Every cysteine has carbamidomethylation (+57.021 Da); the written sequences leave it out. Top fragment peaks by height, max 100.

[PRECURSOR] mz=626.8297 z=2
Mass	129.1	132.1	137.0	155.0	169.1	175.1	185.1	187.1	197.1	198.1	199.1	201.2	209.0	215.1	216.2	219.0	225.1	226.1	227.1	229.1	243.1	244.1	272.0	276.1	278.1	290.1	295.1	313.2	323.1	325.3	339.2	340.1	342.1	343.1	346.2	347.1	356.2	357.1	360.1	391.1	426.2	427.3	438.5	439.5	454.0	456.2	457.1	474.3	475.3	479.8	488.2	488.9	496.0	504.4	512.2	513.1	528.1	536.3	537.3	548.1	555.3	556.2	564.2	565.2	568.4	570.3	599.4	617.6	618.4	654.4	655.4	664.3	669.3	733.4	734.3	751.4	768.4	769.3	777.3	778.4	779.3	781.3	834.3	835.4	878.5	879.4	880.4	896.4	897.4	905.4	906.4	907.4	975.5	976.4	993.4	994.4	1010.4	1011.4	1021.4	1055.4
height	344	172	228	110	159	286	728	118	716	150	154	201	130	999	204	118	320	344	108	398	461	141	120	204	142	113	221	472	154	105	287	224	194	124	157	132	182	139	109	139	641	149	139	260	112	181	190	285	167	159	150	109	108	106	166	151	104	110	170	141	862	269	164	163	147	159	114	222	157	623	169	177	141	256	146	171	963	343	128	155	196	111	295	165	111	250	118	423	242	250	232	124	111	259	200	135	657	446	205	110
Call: EINQNVEIQR[Label:13C(6)15N(4)] 0.99
Calculated monoisotopic mass: 1251.6447 Da
Intensity explained: 42%
Protein match: Protein bicaudal D homolog 2 (BICD2, Q8TD16)
Protein positions: 151-160
Taxon: Homo sapiens
Measured neutral mass: 1251.645 Da
Order not shown by the fragments: E1-I2
Assignments: 185.1 is y1; 215.1 is a2; 225.1 is b2-H2O; 243.1 is b2; 313.2 is y2; 339.2 is b3-H2O; 426.2 is y3; 427.3 is y3 M+1; 537.3 is y4-H2O; 555.3 is y4; 556.2 is y4 M+1; 654.4 is y5; 655.4 is y5 M+1; 751.4 is y6-NH3; 768.4 is y6; 769.3 is y6 M+1; 878.5 is y7-H2O; 879.4 is y7-NH3; 880.4 is y7-NH3 M+1; 896.4 is y7; 897.4 is y7 M+1; 1010.4 is y8; 1011.4 is y8 M+1

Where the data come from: This sample is of Homo sapiens origin. The mass spectrometer was Orbitrap Fusion. The fragment scans are low resolution (about ±0.5 m/z).